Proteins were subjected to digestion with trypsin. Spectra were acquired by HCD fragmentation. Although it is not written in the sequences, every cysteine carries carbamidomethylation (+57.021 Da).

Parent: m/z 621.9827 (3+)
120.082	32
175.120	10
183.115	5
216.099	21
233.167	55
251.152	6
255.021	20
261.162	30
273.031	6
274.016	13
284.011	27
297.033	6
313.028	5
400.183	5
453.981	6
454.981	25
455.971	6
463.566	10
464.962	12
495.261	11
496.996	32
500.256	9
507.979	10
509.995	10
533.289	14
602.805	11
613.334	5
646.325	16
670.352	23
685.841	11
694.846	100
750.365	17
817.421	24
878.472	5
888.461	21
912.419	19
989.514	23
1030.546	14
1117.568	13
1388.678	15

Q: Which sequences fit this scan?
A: LFSQPSSQTAFHMQVR
Match confidence: 99%
Could also be: nothing close

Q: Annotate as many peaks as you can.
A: Imm-F (120.08) | y1 (175.12) | internal-SQ (216.10) | a2 (233.17) | b2 (261.16) | y8++ (495.26) | y4 (533.29) | y10++ (602.81) | y11++ (646.33) | y5 (670.35) | y12-H2O++ (685.84) | y12++ (694.85) | y13-NH3++ (750.37) | y6 (817.42) | y7 (888.46) | y8 (989.51) | y9 (1117.57) | y12 (1388.68)

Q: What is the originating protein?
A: Fascin-3 (FSCN3, Q9NQT6), residues 205 to 220.